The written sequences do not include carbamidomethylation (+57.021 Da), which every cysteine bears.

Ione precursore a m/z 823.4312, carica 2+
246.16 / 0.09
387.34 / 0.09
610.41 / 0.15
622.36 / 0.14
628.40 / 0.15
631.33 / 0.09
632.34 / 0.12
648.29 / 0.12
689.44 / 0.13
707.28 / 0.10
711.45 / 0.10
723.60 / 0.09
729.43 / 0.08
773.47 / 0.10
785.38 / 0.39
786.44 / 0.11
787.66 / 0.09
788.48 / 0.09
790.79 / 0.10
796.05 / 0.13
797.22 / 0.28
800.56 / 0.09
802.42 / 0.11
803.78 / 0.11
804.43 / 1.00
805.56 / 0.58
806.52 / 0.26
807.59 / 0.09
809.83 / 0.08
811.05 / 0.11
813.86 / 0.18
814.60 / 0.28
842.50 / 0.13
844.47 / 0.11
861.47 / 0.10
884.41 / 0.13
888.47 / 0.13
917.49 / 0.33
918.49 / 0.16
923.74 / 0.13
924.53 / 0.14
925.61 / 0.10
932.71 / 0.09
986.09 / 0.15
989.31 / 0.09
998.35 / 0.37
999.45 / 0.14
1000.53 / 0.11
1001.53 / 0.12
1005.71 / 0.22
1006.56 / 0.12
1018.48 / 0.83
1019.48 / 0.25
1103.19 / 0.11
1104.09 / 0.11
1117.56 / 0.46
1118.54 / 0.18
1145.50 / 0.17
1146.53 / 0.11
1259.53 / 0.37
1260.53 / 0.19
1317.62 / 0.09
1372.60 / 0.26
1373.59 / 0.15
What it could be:
* LSQSLVTLN(deam)GEAWAR: confident
Modified residues: deamidation on N9 | Theoretical neutral mass: 1644.8471 Da | Error: +0.4 ppm | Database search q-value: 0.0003 | From protein: Cytochrome P450 10 (A0A8W8JEC6) | Protein positions: 139-153 | Taxon: Magallana gigas | Precursor neutral mass: 1644.848 Da | Order not fixed by the main ion series: L1-S2, S4-L5, E11-W13, A14-R15
Marked peaks: {"246.16": "y2", "632.34": "y5", "689.44": "y6", "804.43": "y7", "917.49": "y8", "1018.48": "y9", "1117.56": "y10", "1317.62": "y12", "723.60": "y13 2+", "628.40": "b6", "729.43": "b7", "842.50": "b8", "1001.53": "y9-NH3", "610.41": "b6-H2O", "711.45": "b7-H2O", "814.60": "precursor-H2O 2+", "805.56": "y7 13C", "918.49": "y8 13C", "1019.48": "y9 13C", "1118.54": "y10 13C"}

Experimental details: Species of origin: Magallana gigas. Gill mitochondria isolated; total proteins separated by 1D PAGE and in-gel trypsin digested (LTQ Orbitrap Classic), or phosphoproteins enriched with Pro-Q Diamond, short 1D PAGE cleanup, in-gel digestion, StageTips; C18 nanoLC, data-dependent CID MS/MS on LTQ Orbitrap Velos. Conditions of this sample: material: gill mitochondria; extract: phosphoprotein-enriched mitochondrial proteins. Digestion protease: trypsin. MS2 resolution: low (0.5 m/z tolerance).